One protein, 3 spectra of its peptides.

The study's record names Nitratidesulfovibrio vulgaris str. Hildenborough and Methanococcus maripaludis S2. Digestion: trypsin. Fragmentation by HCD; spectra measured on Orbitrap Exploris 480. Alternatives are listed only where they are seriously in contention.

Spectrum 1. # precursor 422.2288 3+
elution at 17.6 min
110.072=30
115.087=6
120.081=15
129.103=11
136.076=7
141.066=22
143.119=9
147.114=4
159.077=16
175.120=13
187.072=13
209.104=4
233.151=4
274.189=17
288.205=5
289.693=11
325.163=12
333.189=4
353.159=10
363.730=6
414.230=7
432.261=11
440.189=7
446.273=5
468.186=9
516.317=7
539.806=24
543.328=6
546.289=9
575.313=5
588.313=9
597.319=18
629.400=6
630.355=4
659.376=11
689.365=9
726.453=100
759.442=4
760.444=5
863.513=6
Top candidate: ADGSAHPLLEVR
Estimated confidence: 0.99
Fragment matches: 110.072 is Imm-H, 159.077 is a2, 175.120 is y1, 187.072 is b2, 209.104 is int(AH), 274.189 is y2, 353.159 is int(GSAH), 363.730 is y6 2+, 432.261 is y7 2+, 516.317 is y4, 539.806 is y10 2+, 588.313 is y11-H2O 2+, 597.319 is y11 2+, 629.400 is y5, 726.453 is y6, 863.513 is y7

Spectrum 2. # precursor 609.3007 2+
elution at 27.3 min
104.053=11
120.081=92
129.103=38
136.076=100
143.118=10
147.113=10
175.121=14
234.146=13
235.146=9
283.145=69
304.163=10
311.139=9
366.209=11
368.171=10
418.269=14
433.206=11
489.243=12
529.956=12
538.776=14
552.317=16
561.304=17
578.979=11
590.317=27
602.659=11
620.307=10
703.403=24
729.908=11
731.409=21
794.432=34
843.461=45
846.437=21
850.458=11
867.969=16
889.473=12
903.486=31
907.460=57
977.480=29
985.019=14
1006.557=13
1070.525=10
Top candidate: FYGM[Oxidation]LGDLASK
Estimated confidence: 0.99
Fragment matches: 104.053 is Imm-M, 120.081 is Imm-F, 129.103 is y1-H2O, 136.076 is Imm-Y, 147.113 is y1, 234.146 is y2, 283.145 is a2, 311.139 is b2, 418.269 is y4, 590.317 is y6, 703.403 is y7, 843.461 is y9-CH4SO, 907.460 is y9, 1070.525 is y10

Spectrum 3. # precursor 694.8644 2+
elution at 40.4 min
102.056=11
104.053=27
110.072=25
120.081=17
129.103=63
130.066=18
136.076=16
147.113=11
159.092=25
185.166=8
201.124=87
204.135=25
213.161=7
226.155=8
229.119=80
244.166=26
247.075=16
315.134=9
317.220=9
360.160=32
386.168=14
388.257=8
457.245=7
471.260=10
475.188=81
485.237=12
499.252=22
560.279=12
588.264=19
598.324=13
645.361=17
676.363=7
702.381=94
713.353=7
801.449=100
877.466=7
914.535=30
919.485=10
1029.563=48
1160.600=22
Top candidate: DLMDIVGGAEALKG
Estimated confidence: 0.99
Fragment matches: 102.056 is Imm-E, 104.053 is Imm-M, 185.166 is int(IV-CO), 201.124 is a2, 204.135 is y2, 213.161 is int(IV), 229.119 is b2, 247.075 is int(MD), 315.134 is int(GGAE), 317.220 is y3, 360.160 is b3, 388.257 is y4, 475.188 is b4, 645.361 is y7, 702.381 is y8, 801.449 is y9, 914.535 is y10, 1029.563 is y11, 1160.600 is y12

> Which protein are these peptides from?
ATP synthase gamma chain (atpG, Q72E03, Nitratidesulfovibrio vulgaris).

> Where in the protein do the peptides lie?
FYGMLGDLASK (49-59), ADGSAHPLLEVR (60-71), DLMDIVGGAEALKG (278-291).

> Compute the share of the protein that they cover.
13%, that is 37 of 291 residues.